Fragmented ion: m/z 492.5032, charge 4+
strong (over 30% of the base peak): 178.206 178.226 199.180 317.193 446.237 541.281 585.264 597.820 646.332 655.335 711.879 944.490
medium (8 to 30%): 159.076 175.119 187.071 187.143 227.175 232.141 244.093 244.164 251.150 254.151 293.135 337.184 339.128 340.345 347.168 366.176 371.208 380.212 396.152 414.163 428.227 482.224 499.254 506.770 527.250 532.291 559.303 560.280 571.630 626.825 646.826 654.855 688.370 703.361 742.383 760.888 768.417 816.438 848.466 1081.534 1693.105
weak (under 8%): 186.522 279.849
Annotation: 175.119 y1 +R | 317.193 y3 +AA | 446.237 y4 +E | 688.370 y5 +K[+114.0429] | 816.438 y6 +Q | 944.490 y7 +Q | 1081.534 y8 +H | 541.281 y8^2 | 597.820 y9^2 +L | 655.335 y10^2 +D | 711.879 y11^2 +L | 768.417 y12^2 +L | 428.227 y4-H2O | 646.332 y10-H2O^2 | 646.826 y10-NH3^2 | 703.361 y11-NH3^2 | 414.163 b5-H2O | 527.250 b6-H2O | 159.076 int(GT) | 187.071 int(GE) | 199.180 int(LL-CO) | 227.175 int(LL) | 244.093 int(GEG) | 251.150 int(LH) | 366.176 int(DLH)
Top hit: SGEGTLLDLHQQK[+114.0429]EAAR
Est. probability: 99%
Modified residues: a diglycine remnant of ubiquitin on K13
Elemental formula: C81H135N27O30
Calculated monoisotopic mass: 1965.9868 Da
Intensity explained: 60%
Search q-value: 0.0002
From protein: Centrosomal protein of 131 kDa (CEP131, Q9UPN4)
Position in protein: 308-324
Organism: Homo sapiens
Precursor neutral mass: 1965.984 Da
Stretches of unproven order: S1-T5

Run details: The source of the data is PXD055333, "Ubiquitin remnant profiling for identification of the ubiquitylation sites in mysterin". Taxon: Homo sapiens. The peptides come from proteins digested with trypsin. Recorded with HCD fragmentation (instrument: Orbitrap Fusion Lumos).